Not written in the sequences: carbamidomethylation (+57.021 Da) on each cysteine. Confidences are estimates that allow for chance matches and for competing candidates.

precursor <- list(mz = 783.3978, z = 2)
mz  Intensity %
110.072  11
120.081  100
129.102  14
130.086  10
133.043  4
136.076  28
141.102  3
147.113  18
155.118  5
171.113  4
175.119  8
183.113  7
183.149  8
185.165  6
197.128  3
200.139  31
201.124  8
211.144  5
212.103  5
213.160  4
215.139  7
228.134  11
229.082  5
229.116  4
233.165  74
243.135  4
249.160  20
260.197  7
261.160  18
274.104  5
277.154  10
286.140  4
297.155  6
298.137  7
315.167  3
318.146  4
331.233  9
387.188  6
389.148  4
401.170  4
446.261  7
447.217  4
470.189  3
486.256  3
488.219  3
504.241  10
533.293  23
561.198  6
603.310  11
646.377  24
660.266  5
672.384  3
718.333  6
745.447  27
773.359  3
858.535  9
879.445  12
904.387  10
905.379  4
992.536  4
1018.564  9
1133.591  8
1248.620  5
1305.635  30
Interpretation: FLGDDCIVLSDALK (confident)
Molecular formula: C69H112N16O23S
Mass error: +0.2 ppm
Bonds covered: 12 of 13
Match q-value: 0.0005
Measured neutral mass: 1564.781 Da
Assigned peaks: imm F (120.081), a2 (233.165), y12 (1305.635), y7 (745.447), y6 (646.377), y5 (533.293), y1 (147.113), b2 (261.160), y1-H2O (129.102), y1-NH3 (130.086), y9 (1018.564), y8 (858.535), y3 (331.233), internal LS (201.124), y10 (1133.591), internal LS-H2O (183.113), y2 (260.197), y4 (446.261), internal IV-CO (185.165), internal LSDA (387.188), internal SDA (274.104), y11 (1248.620), internal IV (213.160), imm C(cam) (133.043), internal LGDD (401.170), internal DCI (389.148), internal LGD (286.140), internal LG (171.113), internal DCIV (488.219)

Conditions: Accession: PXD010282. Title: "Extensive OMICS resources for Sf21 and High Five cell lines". The study covers Spodoptera frugiperda and Trichoplusia ni. The sample: strain: Sf21; material: cells; extract: tryptic peptides, high pH reversed-phase prefractionated; method: MaxQuant Andromeda peak list, HCD FTMS. The digestion used trypsin. The peak lists were processed by MaxQuant, which moves fragments of known charge to their 1+ m/z.